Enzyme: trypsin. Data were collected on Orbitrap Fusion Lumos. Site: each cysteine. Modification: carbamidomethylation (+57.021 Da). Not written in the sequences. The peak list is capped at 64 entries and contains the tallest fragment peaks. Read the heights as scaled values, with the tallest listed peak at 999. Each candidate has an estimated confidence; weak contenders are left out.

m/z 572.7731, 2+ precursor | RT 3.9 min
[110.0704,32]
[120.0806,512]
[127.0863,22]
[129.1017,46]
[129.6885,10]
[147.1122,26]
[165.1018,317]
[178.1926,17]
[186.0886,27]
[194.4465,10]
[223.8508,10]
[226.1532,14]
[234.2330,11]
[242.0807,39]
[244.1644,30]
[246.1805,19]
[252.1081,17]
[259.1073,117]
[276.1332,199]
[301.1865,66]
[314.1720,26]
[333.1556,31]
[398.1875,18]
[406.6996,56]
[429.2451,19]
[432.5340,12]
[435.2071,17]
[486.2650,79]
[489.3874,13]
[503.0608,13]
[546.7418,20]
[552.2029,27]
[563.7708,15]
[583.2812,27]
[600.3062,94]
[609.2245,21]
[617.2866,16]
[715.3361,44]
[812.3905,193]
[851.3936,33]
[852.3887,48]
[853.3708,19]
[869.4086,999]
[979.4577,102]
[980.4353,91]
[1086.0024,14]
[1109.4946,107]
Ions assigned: y1 (147.1122), y2 (244.1644), y3 (301.1865), y4 (429.2451), y5 (486.2650), y6 (600.3062), y7 (715.3361), y8 (812.3905), y8++ (406.6996), y9 (869.4086), y9++ (435.2071), b2 (276.1332), b3 (333.1556), y1-H2O (129.1017), y2-H2O (226.1532), y6-NH3 (583.2812), y8-NH3++ (398.1875), y9-H2O (851.3936), y9-NH3 (852.3887), y10-H2O (979.4577), b2-NH3 (259.1073), precursor-H2O++ (563.7708), internal QG (186.0886), imm(F) (120.0806)
Shortlist: {"FQGPDNGQGPK": 0.99}
Mods: none; Error: +0.7 ppm; Cleavages seen: 9 of 10; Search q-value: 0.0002; Measured neutral mass: 1143.532 Da; Stretches of unproven order: F1-Q2